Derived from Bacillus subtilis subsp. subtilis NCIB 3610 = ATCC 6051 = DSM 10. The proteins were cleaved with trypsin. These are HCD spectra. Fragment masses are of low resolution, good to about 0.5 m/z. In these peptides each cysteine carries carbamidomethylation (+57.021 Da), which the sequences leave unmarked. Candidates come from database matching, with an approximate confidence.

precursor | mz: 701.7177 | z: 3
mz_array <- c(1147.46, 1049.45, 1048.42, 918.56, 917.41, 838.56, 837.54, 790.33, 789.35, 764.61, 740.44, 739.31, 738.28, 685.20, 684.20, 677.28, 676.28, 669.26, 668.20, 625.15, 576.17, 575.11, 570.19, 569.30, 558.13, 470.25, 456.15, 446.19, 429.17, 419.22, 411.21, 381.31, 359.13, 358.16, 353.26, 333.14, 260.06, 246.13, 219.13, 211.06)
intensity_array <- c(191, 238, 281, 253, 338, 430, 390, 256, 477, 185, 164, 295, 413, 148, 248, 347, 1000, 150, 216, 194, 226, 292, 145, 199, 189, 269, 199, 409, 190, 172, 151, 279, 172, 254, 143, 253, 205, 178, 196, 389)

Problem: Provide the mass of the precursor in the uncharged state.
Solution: Evaluating 3 × (m/z − 1.00728) gives 2102.131 Da.

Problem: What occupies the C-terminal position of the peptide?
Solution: Arginine [R].

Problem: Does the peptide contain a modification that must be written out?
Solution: No.

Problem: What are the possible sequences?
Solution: SMPLFPIGIVMQLTELSAR
Confidence: 99%

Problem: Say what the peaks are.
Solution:
  219.13 b2
  246.13 y2
  333.14 y3
  411.21 b4-H2O
  429.17 b4
  446.19 y4
  558.13 b5-H2O or y5-NH3
  575.11 y5
  676.28 y6
  677.28 y6 isotope
  764.61 y14 2+
  789.35 y7
  790.33 y7 isotope
  837.54 y15 2+
  917.41 y8
  918.56 y8 isotope
  1048.42 y9
  1049.45 y9 isotope
  1147.46 y10

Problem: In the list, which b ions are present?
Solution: b2 and b4.

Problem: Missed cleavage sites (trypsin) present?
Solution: None.

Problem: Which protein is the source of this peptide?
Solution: HTH-type transcriptional regulator GlnR (glnR, P37582), residues 8 to 26.

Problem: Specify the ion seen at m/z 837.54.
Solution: The annotation at m/z 837.54 is y15 2+, which stands for the last 15 residues (FPIGIVMQLTELSAR), charge 2+.